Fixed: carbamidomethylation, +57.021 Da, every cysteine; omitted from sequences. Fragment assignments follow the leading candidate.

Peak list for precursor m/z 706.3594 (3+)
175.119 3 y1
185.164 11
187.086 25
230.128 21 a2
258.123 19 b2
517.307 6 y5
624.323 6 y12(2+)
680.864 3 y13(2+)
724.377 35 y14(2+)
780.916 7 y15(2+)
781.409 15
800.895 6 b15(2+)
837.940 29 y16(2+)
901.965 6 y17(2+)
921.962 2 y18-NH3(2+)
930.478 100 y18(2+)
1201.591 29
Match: AWGQNLSLATTRGEDALSAR
Match confidence: fairly high
Modified residues: none | Calculated monoisotopic mass: 2116.0661 Da | Mass error: -4.6 ppm | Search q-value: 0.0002 | Protein match: Heme biosynthesis protein (PP_0189, Q88RE2) | Species: Pseudomonas putida

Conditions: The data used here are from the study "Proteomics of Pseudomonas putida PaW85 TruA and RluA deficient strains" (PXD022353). Source organism: Pseudomonas putida KT2440. Experimental condition: strain: PaW85 (KT2440 isogenic); material: whole cells; genotype: rluA deletion; medium: M9 glucose + casamino acids; time: mid-log phase. The proteins had been digested by trypsin. Source instrument: LTQ Orbitrap XL.